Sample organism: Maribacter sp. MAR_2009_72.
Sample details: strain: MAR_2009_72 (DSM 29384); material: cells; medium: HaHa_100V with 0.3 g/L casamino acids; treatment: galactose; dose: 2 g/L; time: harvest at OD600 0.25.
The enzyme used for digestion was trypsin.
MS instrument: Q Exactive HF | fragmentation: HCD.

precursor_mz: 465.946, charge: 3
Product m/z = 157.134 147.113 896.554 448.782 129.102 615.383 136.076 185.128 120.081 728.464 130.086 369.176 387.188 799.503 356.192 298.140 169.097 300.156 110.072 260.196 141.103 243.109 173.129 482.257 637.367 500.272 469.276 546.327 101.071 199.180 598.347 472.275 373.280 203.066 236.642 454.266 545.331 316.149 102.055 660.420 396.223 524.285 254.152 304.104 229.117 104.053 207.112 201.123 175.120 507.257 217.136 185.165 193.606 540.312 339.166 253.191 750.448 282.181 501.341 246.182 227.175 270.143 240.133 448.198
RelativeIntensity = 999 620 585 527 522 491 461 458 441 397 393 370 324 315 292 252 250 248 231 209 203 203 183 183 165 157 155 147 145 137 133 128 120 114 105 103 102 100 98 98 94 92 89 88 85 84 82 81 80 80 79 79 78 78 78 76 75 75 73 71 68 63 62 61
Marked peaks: 147.11 y1 +K, 260.20 y2 +I, 373.28 y3 +L, 501.34 y4 +Q, 615.38 y5 +N, 728.46 y6 +L, 799.50 y7 +A, 896.55 y8 +P, 448.78 y8++, 185.13 b2 +AL, 300.16 b3 +D, 387.19 b4 +S, 500.27 b5 +I, 129.10 y1-H2O, 130.09 y1-NH3, 369.18 b4-H2O, 482.26 b5-H2O, 157.13 a2, 472.28 a5, 141.10 internal PA-CO, 169.10 internal PA, 173.13 internal SI-CO, 199.18 internal LI-CO, 201.12 internal SI, 203.07 internal DS, 227.18 internal LI, 229.12 internal LD, 243.11 internal NQ, 282.18 internal IPA, 298.14 internal LDS-H2O, 316.15 internal LDS, 356.19 internal LNQ, 396.22 internal PALN, 469.28 internal LNQL, 524.29 internal PALNQ, 637.37 internal PALNQL, 101.07 immonium Q
Possible sequences:
1. ALDSIPALNQLIK (confidence 0.99)
Formula: C63H110N16O19
Theoretical neutral mass: 1394.8133 Da
Backbone bonds with an ion: 11 of 12
Order not fixed by the main ion series: A1-L2